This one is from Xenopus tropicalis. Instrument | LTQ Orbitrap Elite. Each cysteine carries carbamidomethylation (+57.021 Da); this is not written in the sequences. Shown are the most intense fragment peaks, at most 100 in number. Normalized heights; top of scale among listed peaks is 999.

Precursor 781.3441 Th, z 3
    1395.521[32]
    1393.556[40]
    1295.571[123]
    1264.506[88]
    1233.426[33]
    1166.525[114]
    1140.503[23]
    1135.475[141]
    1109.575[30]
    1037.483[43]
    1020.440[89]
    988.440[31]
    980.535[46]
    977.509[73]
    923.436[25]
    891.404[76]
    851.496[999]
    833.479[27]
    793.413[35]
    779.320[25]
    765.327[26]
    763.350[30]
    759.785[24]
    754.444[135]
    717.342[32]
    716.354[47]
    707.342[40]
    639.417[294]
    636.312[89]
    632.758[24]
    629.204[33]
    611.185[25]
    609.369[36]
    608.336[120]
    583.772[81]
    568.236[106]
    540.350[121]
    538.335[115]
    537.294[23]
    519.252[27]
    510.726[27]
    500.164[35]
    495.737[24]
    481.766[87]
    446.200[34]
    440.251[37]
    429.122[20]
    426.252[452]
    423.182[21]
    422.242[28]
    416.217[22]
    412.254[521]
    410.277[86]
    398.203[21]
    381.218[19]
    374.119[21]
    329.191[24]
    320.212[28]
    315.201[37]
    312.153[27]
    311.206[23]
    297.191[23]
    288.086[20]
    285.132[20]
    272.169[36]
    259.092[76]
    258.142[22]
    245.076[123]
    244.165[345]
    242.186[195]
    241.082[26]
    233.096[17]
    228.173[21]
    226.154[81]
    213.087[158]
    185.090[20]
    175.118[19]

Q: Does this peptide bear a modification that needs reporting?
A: Yes, this peptide carries phosphorylation on S3 and phosphorylation on S7.

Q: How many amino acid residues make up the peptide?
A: Residue count: 20.

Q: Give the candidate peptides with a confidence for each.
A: KLS(+79.97)VQAS(+79.97)DEDEEPDVKPAPK
Posterior probability: 99%

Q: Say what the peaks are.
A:
  185.090 int. PD-28
  213.087 int. PD
  226.154 y2-18
  228.173 int. VK
  241.082 int. EE-18
  242.186 b2
  244.165 y2
  245.076 int. DE
  259.092 int. EE
  297.191 y3-18
  311.206 b3-98
  312.153 int. PDV
  315.201 y3
  320.212 y6^2
  374.119 int. EDE
  410.277 b4-98
  412.254 y4
  426.252 y8^2
  440.251 int. PDVK
  446.200 b8-98^2
  481.766 y9-18^2
  510.726 b9-98^2
  537.294 int. PDVKP
  538.335 b5-98
  540.350 y5
  568.236 b10-98^2
  608.336 int. PDVKPA
  609.369 b6-98
  632.758 b11-98^2
  636.312 b5
  639.417 y6
  707.342 b6
  754.444 y7
  833.479 y8-18
  851.496 y8
  980.535 y9
  1020.440 b9-98
  1109.575 y10
  1264.506 b11-98
  1393.556 b12-98

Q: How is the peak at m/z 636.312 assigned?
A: The identity of the m/z 636.312 peak is b5: the first 5 residues (KLSVQ), charge 1+.

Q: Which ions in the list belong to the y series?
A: y2, y3, y4, y5, y6, y7, y8, y9 and y10.

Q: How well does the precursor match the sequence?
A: Since the calculated m/z is 781.3449, the error works out to -1.0 ppm.